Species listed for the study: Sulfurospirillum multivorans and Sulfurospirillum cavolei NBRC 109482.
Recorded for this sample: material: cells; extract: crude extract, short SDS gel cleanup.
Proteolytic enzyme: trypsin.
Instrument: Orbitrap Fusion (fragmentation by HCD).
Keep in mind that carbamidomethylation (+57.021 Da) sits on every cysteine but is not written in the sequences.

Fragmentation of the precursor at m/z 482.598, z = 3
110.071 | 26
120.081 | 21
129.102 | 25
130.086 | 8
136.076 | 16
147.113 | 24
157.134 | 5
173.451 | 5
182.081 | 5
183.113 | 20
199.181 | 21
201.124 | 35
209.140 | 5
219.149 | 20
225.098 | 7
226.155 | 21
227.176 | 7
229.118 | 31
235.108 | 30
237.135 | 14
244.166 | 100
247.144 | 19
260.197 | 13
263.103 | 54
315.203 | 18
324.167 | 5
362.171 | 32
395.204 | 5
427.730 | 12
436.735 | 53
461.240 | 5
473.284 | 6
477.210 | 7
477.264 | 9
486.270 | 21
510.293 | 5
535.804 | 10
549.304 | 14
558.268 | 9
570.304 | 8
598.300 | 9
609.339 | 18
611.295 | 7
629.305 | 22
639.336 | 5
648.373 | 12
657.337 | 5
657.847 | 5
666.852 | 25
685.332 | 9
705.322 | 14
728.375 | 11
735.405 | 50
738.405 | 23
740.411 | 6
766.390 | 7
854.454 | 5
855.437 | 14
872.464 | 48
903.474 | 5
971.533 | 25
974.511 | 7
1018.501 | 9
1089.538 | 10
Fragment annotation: y1 +K = 147.113 | y2 +P = 244.166 | y3 +A = 315.203 | y5 +AY = 549.304 | y6 +V = 648.373 | y7 +S = 735.405 | y8 +H = 872.464 | y8^2 = 436.735 | y9 +V = 971.533 | y9^2 = 486.270 | y10^2 +V = 535.804 | y11^2 +F = 609.339 | y12^2 +D = 666.852 | b2 +ID = 229.118 | y1-H2O = 129.102 | y1-NH3 = 130.086 | y2-H2O = 226.155 | y4-NH3 = 461.240 | y8-H2O = 854.454 | y8-NH3 = 855.437 | y8-H2O^2 = 427.730 | y9-H2O^2 = 477.264 | y12-H2O^2 = 657.847 | a2 = 201.124 | int(VH-CO) = 209.140 | int(FV-CO) = 219.149 | int(HS) = 225.098 | int(AY) = 235.108 | int(VH) = 237.135 | int(FV) = 247.144 | int(DF) = 263.103 | int(VHS) = 324.167 | int(DFV) = 362.171 | int(HSVA) = 395.204 | imm(H) = 110.071 | imm(F) = 120.081 | imm(Y) = 136.076
Best match: IDFVVHSVAYAPK
P(correct): 0.99
Molecular formula: C69H104N16O18
Share of listed intensity explained: 76%
Bonds covered: 11 of 12
Order not fixed by the main ion series: A9-Y10